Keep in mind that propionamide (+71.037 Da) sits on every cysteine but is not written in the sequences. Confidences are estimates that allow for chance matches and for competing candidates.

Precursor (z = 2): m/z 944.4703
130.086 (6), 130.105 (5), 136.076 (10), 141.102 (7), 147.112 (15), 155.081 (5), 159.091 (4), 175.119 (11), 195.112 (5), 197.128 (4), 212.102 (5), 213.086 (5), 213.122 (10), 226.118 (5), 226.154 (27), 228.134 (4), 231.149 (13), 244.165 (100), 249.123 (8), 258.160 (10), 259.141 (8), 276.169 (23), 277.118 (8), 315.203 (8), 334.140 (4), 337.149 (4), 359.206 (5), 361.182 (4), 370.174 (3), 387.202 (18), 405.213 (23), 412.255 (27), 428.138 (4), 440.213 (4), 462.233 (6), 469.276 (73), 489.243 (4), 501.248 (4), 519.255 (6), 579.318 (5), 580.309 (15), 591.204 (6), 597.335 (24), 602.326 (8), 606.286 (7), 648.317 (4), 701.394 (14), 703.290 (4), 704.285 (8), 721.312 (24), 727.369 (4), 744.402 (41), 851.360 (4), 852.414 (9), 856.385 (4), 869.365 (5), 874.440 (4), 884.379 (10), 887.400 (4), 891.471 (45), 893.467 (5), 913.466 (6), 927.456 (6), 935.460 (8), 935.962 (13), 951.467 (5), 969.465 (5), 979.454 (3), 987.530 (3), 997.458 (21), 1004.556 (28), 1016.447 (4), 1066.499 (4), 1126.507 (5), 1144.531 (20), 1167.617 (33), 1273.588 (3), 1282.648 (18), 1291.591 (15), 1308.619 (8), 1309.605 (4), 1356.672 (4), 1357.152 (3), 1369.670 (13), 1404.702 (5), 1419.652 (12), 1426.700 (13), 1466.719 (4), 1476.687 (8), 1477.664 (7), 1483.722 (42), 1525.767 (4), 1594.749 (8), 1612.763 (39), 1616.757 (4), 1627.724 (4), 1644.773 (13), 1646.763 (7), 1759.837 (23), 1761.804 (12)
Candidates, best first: {"KFEGGSDYLFFQGPAPK": 0.99}
Modifications: none
Calculated monoisotopic mass: 1886.9203 Da
Precursor mass error: +3.0 ppm
Explained intensity: 77%
Cleavages seen: 16 of 16
Protein match: Uncharacterized protein (PANT1444_LOCUS3807, A0A7S0HD95)
Position in protein: 82-98
Residues whose order the peaks leave open: none
Fragment matches: 130.086 is y1-NH3, 136.076 is immonium Y, 147.112 is y1, 155.081 is int. GP, 226.118 is int. GPA, 226.154 is y2-H2O, 244.165 is y2, 249.123 is int. FE-CO, 258.160 is b2-H2O, 259.141 is b2-NH3, 276.169 is b2, 277.118 is int. FE, 315.203 is y3, 334.140 is int. FEG, 387.202 is b3-H2O, 405.213 is b3, 412.255 is y4, 462.233 is b4, 469.276 is y5, 501.248 is b5-H2O, 519.255 is b5, 580.309 is y6-NH3, 597.335 is y6, 606.286 is b6, 704.285 is b7-NH3, 721.312 is b7, 744.402 is y7, 856.385 is a8, 874.440 is y8-NH3, 884.379 is b8, 891.471 is y8, 935.460 is p-H2O++, 935.962 is p-H2O++ 13C, 969.465 is a9, 979.454 is b9-H2O, 987.530 is y9-NH3, 997.458 is b9, 1004.556 is y9, 1144.531 is b10, 1167.617 is y10, 1273.588 is b11-H2O, 1282.648 is y11, 1291.591 is b11, 1369.670 is y12, 1419.652 is b12, 1426.700 is y13, 1476.687 is b13, 1483.722 is y14, 1594.749 is y15-H2O, 1612.763 is y15, 1644.773 is b15, 1759.837 is y16

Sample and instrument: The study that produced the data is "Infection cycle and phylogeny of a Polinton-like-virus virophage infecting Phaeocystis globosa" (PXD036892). The proteins underwent trypsin digestion. The spectra were recorded with HCD fragmentation.